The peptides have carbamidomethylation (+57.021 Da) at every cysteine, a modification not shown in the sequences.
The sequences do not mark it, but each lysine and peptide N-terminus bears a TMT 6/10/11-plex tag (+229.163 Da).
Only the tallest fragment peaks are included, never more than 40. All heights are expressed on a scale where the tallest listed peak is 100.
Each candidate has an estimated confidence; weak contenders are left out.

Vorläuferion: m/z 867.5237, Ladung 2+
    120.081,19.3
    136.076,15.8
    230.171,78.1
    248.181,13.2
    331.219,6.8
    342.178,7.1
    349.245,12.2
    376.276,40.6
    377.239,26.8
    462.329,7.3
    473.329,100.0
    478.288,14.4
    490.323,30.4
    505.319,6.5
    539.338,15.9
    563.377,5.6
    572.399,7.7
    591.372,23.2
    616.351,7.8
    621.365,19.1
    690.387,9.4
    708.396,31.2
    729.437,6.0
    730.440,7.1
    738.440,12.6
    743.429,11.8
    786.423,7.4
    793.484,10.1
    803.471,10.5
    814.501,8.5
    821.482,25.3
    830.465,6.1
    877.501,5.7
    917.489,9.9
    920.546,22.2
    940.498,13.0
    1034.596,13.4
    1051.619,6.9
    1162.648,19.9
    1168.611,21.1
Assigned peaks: 376.276 y1 | 473.329 y2 | 572.399 y3 | 814.501 y5 | 377.239 b1 | 490.323 b2 | 621.365 b3 | 708.396 b4 | 821.482 b5 | 920.546 b6 | 1034.596 b7 | 1162.648 b8 | 505.319 y7-NH3^2+ | 690.387 b4-H2O | 803.471 b5-H2O | 349.245 a1 | 462.329 a2 | 793.484 a5 | 342.178 VNQ internal | 120.081 imm. F | 230.171 intact tag
Putative peptide: FLMSLVNQVPK
Estimated probability: 99%
Competing matches: -
Modifications: only the fixed ones
Molecular formula: C75[13C]8H138N16[15N]2O19S
Calculated mass: 1733.0315 Da
Precursor error: +0.8 ppm
Cleavages seen: 10 of 10
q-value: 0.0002
Taxon: Homo sapiens
Precursor neutral mass: 1733.033 Da
Stretches of unproven order: none

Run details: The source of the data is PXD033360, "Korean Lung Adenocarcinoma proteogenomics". Organism: Homo sapiens. The sample: material: lung tissue; clinical group: never-smoker lung adenocarcinoma without EGFR or ALK alteration; extract: tryptic peptides, high-pH reversed-phase fraction, global proteome; fraction: 16. Protease for the digest: trypsin. Note that the data were acquired on Q Exactive with HCD fragmentation.